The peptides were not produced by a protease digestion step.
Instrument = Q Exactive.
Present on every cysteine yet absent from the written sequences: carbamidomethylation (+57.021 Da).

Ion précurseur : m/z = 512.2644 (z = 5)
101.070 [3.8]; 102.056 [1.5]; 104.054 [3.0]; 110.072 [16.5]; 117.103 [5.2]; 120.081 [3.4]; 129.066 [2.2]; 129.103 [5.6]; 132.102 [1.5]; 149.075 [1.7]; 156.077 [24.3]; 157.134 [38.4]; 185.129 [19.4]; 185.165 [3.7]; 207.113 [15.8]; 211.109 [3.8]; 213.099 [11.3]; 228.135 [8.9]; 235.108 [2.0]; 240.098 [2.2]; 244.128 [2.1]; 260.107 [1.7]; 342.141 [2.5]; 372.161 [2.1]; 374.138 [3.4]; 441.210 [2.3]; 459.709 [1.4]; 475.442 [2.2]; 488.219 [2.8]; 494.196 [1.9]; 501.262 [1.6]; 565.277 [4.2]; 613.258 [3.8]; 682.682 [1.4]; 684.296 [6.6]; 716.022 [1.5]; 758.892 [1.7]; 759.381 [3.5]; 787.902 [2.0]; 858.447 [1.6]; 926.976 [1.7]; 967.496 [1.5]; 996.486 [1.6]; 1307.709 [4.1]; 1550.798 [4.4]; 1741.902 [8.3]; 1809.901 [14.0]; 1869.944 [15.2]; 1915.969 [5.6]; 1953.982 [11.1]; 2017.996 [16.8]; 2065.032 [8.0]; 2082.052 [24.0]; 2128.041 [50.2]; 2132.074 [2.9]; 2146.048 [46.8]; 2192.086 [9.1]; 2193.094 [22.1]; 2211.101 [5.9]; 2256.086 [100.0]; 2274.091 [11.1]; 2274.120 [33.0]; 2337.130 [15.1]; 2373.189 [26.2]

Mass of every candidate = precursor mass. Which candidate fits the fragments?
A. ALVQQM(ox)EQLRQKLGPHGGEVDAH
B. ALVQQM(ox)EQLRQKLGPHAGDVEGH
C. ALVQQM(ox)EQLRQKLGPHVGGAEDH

B

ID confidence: confident
Labelled peaks:
y1	156.077
y2	213.099
y3	342.141
y4	441.210
y6	613.258
y7	684.296
y9++	459.709
y10++	488.219
y16	1741.902
y18	2017.996
y19	2146.048
y19+++	716.022
y20	2274.091
y21	2373.189
y21^5	475.442
b2	185.129
y17-H2O++	926.976
y18-CH4SO	1953.982
y19-CH4SO	2082.052
y19-H2O	2128.041
y20-H2O	2256.086
a2	157.134
int(AG)	129.066
int(VQ)	228.135
imm Q	101.070
imm E	102.056
imm M	104.054
imm H	110.072